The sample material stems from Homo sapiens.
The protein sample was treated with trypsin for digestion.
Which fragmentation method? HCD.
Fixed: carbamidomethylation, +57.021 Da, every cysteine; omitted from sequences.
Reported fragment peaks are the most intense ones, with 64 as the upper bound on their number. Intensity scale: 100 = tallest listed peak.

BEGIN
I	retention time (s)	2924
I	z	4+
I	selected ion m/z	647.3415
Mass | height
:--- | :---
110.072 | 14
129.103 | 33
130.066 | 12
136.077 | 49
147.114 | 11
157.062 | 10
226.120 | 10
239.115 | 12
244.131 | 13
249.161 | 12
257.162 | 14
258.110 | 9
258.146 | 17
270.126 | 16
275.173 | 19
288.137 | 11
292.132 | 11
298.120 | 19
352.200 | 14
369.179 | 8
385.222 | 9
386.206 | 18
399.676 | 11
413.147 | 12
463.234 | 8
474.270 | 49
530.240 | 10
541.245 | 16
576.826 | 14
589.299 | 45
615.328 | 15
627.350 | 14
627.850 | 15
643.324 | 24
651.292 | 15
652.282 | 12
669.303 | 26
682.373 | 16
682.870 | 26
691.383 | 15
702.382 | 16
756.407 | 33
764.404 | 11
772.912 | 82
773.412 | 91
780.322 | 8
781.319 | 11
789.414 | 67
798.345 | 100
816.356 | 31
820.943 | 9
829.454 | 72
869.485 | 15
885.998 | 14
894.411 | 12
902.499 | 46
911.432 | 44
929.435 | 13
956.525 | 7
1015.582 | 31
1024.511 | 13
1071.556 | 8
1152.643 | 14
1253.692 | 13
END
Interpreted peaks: 110.07 -> immonium H | 129.10 -> y1-H2O | 136.08 -> immonium Y | 147.11 -> y1 | 239.12 -> int. TH | 244.13 -> int. DK | 257.16 -> y2-H2O | 258.11 -> int. QE | 258.15 -> y2-NH3 | 275.17 -> y2 | 288.14 -> a2 | 292.13 -> int. YQ | 298.12 -> b2-H2O | 352.20 -> int. THL | 385.22 -> y3-H2O | 386.21 -> y3-NH3 | 399.68 -> b6-H2O++ | 413.15 -> b3-H2O | 474.27 -> y4 | 530.24 -> int. YQTH | 541.25 -> b4-H2O | 576.83 -> y10++ | 589.30 -> y5 | 627.35 -> y11++ | 627.85 -> y11++ 13C | 669.30 -> b5-H2O | 682.37 -> y12-H2O++ | 682.87 -> y12-NH3++ | 691.38 -> y12++ | 702.38 -> y6 | 764.40 -> y13-NH3++ | 772.91 -> y13++ | 773.41 -> y13++ 13C | 789.41 -> y7 | 798.35 -> b6-H2O | 816.36 -> b6 | 820.94 -> y14-NH3++ | 829.45 -> y14++ | 886.00 -> y15++ | 902.50 -> y8 | 911.43 -> b7-H2O | 929.44 -> b7 | 1015.58 -> y9 | 1024.51 -> b8-H2O | 1152.64 -> y10 | 1253.69 -> y11
Candidate: EWDKQEILYQTHLISLDAQQK, near certain, 99%
Modified residues: none
Precursor mass error: +9.4 ppm
Protein: Deuterosome assembly protein 1 (DEUP1, Q05D60)
Precursor neutral mass: 2585.337 Da
Order taken from the database: E1-E6, A18-Q19